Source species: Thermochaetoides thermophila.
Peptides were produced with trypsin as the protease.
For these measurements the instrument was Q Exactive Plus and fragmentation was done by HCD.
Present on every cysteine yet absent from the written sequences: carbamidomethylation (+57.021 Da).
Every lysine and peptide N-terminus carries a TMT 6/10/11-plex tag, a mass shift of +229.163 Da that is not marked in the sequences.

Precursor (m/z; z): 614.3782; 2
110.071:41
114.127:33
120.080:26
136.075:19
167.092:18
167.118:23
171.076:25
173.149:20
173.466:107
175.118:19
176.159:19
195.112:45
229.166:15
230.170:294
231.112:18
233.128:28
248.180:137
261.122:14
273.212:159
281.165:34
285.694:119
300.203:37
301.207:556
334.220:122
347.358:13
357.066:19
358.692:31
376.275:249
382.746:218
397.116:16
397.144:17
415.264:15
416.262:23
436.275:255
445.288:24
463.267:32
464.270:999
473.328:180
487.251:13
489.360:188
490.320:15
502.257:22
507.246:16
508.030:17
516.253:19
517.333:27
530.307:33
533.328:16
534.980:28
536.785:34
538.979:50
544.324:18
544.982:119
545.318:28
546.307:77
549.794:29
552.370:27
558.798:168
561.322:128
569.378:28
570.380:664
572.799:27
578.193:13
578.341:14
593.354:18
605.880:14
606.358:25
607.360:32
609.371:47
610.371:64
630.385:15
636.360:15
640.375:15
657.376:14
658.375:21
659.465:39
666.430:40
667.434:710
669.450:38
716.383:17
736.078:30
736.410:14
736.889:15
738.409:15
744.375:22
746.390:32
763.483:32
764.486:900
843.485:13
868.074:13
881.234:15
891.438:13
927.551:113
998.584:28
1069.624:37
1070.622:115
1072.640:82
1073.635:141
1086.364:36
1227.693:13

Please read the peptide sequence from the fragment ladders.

At charge 2+, a precursor m/z of 614.3782 gives a neutral mass of 1226.742 Da.

y fragments, read from the C-terminus, starting with one water and one proton (19.018):
y1 376.275: +357.257 = K(+229.16)
y2 473.328: +97.053 = P
y3 570.380: +97.052 = P
y4 667.434: +97.054 = P
y5 764.486: +97.052 = P
y6 927.551: +163.065 = Y
Mass difference, last y ion to MH+: 300.20 = A with the terminal +229.16

Starting from a proton (1.007), the b series reads from the N-terminus:
b1 301.207: +300.200 = A with the terminal +229.16
b2 464.270: +163.063 = Y
b3 561.322: +97.052 = P
b4 658.375: +97.053 = P
What remains between the final b ion and the whole peptide (MH+, less water)? 551.36 = a gap of unknown composition

Match = AYPPPPK, mass (calc.) = 1226.743 Da.

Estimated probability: 0.99
Annotated peaks: 136.08 (Y immonium), 167.12 (int. PP-CO), 195.11 (int. PP), 230.17 (cleaved tag), 233.13 (int. YP-CO), 261.12 (int. YP), 273.21 (a1), 301.21 (b1), 334.22 (y4(2+)), 376.28 (y1), 382.75 (y5(2+)), 436.28 (a2), 464.27 (b2), 473.33 (y2), 533.33 (a3), 552.37 (y3-H2O), 561.32 (b3), 570.38 (y3), 630.39 (a4), 658.38 (b4), 667.43 (y4), 764.49 (y5), 927.55 (y6)